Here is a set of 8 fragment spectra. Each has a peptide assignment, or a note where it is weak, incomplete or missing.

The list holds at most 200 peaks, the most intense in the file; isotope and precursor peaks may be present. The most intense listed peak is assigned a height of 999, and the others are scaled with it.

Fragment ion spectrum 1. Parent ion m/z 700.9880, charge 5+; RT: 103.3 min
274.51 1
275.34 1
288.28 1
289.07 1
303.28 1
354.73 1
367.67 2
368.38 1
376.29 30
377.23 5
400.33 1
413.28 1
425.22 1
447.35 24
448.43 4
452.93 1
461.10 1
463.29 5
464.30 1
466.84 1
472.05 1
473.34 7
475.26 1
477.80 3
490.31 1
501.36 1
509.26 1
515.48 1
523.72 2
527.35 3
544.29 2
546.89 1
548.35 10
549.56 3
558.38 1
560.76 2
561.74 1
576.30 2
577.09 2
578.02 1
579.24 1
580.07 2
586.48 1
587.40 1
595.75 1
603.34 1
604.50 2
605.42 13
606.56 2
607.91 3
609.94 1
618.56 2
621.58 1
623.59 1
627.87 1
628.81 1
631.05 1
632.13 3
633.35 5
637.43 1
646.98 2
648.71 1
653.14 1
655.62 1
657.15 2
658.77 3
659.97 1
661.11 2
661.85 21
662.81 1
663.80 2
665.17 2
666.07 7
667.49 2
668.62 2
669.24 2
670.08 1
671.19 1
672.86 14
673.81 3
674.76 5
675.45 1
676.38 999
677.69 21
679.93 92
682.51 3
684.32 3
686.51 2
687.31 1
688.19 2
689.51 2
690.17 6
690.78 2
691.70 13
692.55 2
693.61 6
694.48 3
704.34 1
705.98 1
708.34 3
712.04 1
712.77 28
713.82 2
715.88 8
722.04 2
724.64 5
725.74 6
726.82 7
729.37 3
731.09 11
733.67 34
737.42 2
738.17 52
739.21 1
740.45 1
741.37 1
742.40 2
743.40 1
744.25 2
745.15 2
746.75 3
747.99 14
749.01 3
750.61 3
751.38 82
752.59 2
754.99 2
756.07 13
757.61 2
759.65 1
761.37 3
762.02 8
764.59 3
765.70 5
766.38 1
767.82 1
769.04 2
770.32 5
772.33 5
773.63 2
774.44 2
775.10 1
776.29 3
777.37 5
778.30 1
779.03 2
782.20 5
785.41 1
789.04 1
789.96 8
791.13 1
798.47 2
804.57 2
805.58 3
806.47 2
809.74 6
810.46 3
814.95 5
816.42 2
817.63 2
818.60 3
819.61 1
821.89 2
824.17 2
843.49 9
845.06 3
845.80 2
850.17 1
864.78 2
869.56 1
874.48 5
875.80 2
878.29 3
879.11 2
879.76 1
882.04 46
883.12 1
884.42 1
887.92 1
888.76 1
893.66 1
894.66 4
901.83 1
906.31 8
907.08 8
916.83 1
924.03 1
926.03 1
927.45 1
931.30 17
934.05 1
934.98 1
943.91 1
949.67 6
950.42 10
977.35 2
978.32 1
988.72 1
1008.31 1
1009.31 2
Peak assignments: none
First choice: none found
Precursor neutral mass: 3499.904 Da

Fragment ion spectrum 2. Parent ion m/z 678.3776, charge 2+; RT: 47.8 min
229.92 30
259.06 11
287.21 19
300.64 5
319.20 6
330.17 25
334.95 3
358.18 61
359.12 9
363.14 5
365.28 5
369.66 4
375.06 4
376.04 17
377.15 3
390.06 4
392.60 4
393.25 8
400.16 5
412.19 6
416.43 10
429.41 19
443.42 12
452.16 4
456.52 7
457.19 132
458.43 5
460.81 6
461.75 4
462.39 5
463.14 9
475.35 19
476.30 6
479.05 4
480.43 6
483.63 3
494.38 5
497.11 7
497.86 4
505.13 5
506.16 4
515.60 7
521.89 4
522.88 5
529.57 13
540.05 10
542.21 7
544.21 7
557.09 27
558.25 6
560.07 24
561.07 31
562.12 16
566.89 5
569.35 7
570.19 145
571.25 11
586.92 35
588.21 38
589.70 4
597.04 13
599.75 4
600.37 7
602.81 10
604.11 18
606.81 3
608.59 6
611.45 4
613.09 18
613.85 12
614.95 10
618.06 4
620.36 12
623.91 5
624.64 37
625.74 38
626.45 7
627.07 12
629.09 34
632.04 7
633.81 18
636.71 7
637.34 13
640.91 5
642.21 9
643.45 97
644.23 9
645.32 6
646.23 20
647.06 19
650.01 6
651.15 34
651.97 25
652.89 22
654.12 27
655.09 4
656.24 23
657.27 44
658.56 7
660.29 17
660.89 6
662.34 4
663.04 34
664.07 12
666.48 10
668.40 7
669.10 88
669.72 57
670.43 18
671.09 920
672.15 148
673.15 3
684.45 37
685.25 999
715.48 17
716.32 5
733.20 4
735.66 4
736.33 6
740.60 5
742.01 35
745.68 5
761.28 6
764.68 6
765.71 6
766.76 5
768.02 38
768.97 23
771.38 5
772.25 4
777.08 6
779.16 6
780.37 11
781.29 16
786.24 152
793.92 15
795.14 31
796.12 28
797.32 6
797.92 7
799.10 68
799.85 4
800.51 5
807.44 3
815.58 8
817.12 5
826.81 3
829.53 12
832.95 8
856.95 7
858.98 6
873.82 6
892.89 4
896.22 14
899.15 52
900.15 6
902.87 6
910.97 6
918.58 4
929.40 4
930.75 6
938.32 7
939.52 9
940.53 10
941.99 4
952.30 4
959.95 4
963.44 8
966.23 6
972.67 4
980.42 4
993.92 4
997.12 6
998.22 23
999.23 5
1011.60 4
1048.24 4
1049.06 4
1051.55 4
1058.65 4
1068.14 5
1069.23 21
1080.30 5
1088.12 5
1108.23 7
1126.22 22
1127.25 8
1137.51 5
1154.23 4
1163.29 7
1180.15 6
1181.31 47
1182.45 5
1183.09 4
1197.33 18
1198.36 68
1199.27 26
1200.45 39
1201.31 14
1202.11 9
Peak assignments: none
First choice: none found
Precursor neutral mass: 1354.741 Da

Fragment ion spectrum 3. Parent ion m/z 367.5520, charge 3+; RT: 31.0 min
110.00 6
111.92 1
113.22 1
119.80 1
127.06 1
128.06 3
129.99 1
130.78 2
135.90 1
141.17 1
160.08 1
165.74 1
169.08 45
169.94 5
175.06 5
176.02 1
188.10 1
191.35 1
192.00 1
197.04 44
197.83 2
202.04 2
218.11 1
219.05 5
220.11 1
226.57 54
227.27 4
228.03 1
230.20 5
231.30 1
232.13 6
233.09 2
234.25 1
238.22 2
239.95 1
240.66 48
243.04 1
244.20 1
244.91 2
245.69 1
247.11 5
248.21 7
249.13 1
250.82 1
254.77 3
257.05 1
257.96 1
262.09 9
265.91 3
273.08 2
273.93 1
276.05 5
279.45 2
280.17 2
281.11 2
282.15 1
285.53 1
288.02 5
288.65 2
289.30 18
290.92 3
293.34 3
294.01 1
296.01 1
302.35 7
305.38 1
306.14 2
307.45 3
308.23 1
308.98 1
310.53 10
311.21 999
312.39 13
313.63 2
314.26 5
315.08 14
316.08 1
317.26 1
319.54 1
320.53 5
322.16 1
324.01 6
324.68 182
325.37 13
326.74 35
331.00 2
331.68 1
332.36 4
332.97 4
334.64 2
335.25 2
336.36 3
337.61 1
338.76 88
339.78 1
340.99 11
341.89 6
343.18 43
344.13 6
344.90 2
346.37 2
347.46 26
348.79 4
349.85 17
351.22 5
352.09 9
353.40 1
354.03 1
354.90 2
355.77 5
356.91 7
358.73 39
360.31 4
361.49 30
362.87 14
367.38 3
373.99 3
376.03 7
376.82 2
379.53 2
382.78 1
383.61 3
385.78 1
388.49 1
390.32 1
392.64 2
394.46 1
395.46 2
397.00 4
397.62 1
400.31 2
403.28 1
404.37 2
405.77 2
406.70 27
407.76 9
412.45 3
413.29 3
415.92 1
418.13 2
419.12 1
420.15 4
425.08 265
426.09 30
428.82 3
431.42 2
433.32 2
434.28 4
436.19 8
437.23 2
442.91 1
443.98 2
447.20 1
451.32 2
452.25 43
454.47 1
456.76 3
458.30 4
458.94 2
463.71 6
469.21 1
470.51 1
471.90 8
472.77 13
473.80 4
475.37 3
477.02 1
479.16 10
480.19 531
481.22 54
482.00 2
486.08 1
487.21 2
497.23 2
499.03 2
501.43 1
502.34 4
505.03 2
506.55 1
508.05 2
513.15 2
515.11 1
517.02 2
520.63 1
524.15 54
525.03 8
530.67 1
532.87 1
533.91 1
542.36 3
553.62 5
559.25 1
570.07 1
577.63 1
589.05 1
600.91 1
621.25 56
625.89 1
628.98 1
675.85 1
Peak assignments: 425.08: y3 +YSR; 524.15: y4 +V; 621.25: y5 +P; 311.21: y5++; 343.18: b1 +[TMT6plex]-L; 480.19: b2 +H; 240.66: b2++; 338.76: b4++ +PV; 452.25: a2; 361.49: prec-H2O+++; 426.09: y3 isotope; 481.22: b2 isotope; 525.03: y4 isotope
First choice: [TMT6plex]-LHPVYSR
Match probability: 65%
Alternatives: none of these (35%)
Precursor neutral mass: 1099.634 Da

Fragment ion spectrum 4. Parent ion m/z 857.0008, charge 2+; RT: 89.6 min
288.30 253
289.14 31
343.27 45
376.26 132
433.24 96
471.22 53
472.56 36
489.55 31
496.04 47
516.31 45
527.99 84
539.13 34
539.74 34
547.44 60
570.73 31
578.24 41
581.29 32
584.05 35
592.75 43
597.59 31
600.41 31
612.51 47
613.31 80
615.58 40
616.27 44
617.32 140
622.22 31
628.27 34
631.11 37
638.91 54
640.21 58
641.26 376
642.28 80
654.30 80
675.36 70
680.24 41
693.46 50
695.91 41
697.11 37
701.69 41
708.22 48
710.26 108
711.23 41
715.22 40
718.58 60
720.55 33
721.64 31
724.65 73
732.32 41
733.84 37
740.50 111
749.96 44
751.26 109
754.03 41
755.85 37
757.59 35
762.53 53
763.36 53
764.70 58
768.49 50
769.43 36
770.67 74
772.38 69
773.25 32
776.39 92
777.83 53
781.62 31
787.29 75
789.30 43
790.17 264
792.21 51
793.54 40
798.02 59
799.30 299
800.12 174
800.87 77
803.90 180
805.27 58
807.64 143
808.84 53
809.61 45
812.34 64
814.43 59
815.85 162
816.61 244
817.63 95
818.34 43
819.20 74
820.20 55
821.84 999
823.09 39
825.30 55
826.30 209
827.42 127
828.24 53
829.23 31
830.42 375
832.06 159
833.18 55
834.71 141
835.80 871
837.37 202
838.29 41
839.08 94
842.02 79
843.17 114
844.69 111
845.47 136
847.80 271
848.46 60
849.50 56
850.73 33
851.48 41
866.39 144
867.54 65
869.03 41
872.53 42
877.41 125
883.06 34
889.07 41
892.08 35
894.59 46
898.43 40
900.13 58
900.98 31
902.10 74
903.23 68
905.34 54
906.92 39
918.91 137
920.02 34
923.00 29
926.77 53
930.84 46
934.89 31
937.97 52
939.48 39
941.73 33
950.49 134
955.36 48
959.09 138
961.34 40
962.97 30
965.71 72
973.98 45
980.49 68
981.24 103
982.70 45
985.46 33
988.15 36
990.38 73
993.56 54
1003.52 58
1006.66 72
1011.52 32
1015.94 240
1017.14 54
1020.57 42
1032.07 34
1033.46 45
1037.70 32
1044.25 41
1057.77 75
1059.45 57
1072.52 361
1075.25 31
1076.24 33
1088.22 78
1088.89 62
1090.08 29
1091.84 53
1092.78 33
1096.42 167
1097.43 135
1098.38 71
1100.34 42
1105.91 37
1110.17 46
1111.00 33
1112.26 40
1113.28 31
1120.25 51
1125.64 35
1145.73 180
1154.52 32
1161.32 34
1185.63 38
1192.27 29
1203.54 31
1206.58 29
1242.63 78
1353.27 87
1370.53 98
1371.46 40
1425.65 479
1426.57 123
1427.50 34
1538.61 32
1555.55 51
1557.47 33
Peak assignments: 288.30: y2 +IR; 763.36: y7; 1072.52: y10 +PIV; 1185.63: y11 +L; 1242.63: y12 +G; 1370.53: y13 +Q; 343.27: b1 +[TMT6plex]-L; 471.22: b2 +Q; 641.26: b4 +GL; 851.48: b6 +PI; 950.49: b7 +V; 1425.65: b12; 617.32: y5-H2O; 613.31: a4; 710.26: a5; 847.80: prec-H2O++; 642.28: b4 isotope; 1371.46: y13 isotope; 1426.57: b12 isotope
First choice: [TMT6plex]-LQGLPIVAGTMDIR
Match probability: 50%
Alternatives: none of these (50%)
Precursor neutral mass: 1711.987 Da

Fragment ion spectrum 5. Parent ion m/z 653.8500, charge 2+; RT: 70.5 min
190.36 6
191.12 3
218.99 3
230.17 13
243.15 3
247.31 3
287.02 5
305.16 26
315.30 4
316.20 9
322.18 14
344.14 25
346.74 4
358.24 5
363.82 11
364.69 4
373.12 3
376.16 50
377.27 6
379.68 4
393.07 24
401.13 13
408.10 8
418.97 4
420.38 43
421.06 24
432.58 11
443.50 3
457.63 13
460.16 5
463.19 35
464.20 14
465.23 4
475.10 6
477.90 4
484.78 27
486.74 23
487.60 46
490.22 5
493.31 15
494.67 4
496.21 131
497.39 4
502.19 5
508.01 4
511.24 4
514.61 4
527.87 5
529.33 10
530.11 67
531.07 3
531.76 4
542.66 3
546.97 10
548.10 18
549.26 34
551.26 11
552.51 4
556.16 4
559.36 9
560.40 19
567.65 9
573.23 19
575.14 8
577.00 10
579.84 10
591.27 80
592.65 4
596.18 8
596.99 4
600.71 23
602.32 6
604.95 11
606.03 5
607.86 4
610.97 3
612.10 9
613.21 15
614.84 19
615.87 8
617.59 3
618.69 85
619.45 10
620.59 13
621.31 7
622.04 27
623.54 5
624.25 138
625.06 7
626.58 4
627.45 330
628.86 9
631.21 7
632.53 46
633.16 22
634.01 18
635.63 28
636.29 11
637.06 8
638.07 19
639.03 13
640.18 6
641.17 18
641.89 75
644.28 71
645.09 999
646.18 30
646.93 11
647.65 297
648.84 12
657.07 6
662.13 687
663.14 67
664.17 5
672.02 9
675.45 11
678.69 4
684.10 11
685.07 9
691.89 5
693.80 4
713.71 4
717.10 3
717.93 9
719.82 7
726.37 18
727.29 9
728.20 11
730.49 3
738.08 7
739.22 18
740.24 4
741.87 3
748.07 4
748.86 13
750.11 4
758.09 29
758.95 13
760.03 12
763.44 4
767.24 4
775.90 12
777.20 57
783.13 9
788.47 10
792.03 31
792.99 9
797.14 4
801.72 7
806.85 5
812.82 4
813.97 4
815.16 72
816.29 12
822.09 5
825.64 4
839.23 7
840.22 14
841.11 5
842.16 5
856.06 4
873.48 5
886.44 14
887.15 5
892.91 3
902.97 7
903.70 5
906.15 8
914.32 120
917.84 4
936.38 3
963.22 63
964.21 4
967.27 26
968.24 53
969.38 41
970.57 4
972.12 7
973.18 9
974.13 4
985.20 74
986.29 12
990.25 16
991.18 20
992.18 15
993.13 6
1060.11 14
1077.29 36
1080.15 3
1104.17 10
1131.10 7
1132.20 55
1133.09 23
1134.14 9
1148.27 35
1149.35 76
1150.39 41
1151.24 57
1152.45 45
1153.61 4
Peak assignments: 393.07: y3 +AFR; 662.13: y6 +LGV; 777.20: y7 +D; 963.22: y9 +GE; 344.14: b1 +[TMT6plex]-N; 530.11: b3 +GE; 758.09: b5 +DL; 815.16: b6 +G; 914.32: b7 +V; 985.20: b8 +A; 967.27: b8-H2O; 968.24: b8-NH3; 531.07: b3 isotope; 663.14: y6 isotope; 758.95: b5 isotope; 816.29: b6 isotope; 964.21: y9 isotope; 969.38: b8-NH3 isotope; 986.29: b8 isotope
First choice: [TMT6plex]-NGEDLGVAFR
Match probability: 95%
Alternatives: none found
Modifications: a TMT 6/10/11-plex tag on the N-terminus; Precursor neutral mass: 1305.685 Da; Order taken from the database: G2-E3, F9-R10

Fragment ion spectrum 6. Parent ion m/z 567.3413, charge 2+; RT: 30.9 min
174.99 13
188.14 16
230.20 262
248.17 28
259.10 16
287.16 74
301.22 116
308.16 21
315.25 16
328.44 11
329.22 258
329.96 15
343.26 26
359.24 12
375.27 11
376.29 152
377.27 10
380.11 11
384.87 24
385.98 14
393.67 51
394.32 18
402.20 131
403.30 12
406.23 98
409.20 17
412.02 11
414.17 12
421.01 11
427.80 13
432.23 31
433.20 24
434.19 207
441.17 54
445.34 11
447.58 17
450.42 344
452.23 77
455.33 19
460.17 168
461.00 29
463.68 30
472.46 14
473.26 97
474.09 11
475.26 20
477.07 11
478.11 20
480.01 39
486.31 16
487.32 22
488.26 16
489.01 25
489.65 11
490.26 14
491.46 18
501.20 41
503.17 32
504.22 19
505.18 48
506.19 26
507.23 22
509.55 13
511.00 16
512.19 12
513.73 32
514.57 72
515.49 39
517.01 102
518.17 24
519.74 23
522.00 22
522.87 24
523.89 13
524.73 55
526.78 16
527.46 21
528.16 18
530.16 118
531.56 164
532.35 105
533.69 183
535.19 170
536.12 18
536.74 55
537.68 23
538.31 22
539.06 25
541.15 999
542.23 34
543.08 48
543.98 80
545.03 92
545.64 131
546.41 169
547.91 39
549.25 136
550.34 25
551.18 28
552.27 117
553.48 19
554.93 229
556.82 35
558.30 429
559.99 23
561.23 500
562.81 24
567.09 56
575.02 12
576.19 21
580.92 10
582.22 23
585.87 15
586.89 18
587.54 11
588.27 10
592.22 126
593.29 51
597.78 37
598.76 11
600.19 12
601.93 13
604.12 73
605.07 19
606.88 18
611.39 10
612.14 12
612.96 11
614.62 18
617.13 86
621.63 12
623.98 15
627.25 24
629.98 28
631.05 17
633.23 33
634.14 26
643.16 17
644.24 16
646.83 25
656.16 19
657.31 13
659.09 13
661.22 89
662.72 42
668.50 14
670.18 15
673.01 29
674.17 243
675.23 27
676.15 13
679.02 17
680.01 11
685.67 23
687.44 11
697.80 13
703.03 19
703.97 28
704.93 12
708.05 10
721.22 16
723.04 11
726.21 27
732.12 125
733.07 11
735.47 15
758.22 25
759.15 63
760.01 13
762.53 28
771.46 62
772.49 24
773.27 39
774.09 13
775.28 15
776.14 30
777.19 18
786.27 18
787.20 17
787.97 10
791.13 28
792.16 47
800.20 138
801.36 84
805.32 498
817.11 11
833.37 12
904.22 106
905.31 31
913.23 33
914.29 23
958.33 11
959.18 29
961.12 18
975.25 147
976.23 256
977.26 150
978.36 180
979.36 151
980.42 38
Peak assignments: 376.29: y1 +K[TMT6plex]; 473.26: y2 +P; 530.16: y3 +G; 617.13: y4 +S; 674.17: y5 +G; 805.32: y6 +M; 329.22: b1 +[TMT6plex]-V; 460.17: b2 +M; 517.01: b3 +G; 661.22: b5 +SG; 758.22: b6 +P; 301.22: a1; 432.23: a2; 558.30: prec-H2O++; 377.27: y1 isotope; 461.00: b2 isotope; 474.09: y2 isotope; 518.17: b3 isotope; 675.23: y5 isotope
First choice: [TMT6plex]-VMGSGPK[TMT6plex]
Match probability: 60%
Alternatives: none of these (40%)
Precursor neutral mass: 1132.668 Da

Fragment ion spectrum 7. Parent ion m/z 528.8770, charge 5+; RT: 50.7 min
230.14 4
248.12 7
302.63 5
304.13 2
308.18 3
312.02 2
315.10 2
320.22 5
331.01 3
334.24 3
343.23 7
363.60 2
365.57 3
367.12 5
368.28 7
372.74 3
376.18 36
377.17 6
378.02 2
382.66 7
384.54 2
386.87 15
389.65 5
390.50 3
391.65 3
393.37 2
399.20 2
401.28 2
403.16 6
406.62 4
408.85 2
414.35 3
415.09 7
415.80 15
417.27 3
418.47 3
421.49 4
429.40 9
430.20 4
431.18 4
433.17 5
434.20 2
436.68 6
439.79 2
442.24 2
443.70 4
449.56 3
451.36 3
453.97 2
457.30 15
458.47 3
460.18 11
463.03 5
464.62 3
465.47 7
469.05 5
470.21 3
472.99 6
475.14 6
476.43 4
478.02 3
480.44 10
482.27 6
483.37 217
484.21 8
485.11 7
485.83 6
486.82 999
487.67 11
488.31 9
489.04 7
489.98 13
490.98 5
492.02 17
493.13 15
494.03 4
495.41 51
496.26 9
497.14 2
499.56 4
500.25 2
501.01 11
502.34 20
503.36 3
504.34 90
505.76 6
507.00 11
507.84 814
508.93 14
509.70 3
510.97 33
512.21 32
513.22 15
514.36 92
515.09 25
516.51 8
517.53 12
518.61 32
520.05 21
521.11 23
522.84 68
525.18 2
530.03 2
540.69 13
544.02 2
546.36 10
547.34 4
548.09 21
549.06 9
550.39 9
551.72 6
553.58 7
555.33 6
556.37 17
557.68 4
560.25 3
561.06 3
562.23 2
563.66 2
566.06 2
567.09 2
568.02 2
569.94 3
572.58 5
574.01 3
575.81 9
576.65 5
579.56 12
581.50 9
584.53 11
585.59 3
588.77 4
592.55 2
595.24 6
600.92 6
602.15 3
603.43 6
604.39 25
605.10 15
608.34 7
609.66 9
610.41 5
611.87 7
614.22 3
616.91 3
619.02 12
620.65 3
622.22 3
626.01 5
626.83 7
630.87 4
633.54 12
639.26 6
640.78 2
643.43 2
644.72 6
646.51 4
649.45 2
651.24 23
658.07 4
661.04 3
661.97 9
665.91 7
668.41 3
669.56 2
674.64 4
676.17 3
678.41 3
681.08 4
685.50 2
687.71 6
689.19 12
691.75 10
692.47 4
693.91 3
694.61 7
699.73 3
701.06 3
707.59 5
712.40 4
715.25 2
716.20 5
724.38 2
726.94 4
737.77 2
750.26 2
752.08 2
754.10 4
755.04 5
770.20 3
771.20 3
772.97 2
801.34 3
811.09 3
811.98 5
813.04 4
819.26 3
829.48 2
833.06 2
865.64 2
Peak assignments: none
First choice: unidentified
Precursor neutral mass: 2639.349 Da

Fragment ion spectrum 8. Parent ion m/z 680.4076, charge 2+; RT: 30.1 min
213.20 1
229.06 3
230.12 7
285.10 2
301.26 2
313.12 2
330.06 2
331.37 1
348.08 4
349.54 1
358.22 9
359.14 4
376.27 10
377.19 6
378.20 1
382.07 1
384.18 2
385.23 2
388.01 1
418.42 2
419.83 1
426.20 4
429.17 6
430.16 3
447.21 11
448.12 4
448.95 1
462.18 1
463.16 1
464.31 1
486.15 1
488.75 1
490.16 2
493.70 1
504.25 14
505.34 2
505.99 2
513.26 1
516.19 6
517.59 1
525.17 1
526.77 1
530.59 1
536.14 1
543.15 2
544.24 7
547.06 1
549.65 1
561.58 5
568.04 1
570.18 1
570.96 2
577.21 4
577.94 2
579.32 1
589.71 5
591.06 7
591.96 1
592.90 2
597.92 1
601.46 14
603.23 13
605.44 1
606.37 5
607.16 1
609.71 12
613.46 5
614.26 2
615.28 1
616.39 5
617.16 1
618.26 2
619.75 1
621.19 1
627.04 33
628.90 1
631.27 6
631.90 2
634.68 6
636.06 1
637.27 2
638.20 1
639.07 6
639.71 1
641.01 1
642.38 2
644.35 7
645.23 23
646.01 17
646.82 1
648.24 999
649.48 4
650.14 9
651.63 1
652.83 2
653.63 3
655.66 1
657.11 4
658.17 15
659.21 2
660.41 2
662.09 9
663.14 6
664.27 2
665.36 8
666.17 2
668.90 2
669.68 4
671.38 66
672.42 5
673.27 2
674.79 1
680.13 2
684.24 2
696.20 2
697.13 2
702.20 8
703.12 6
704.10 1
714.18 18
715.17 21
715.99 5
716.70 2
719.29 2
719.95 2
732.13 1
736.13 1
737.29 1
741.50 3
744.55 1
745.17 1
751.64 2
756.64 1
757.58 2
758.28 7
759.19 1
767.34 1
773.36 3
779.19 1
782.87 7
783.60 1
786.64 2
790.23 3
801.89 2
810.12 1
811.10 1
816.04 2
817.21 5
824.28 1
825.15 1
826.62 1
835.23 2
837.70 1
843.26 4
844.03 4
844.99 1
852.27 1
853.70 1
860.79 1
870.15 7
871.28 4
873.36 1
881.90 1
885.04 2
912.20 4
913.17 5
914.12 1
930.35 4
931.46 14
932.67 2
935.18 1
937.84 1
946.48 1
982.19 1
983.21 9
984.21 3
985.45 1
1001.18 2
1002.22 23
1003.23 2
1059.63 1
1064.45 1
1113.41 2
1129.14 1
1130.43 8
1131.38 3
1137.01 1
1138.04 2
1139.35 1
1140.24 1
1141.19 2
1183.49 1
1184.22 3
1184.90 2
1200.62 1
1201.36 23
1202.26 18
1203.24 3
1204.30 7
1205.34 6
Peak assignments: none
First choice: [TMT6plex]-QTGRSPQK[TMT6plex]
Match probability: 85%
Alternatives: none of these (15%)
Modifications: a TMT 6/10/11-plex tag on the N-terminus and a TMT 6/10/11-plex tag on K8; Precursor neutral mass: 1358.801 Da; Order taken from the database: Q1-K8

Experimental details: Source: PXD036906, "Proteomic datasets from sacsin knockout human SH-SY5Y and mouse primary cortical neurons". The sample material stems from Mus musculus. Protein digestion was performed with trypsin. Fragmented by CID. Expect fragment mass errors of up to 0.5 m/z.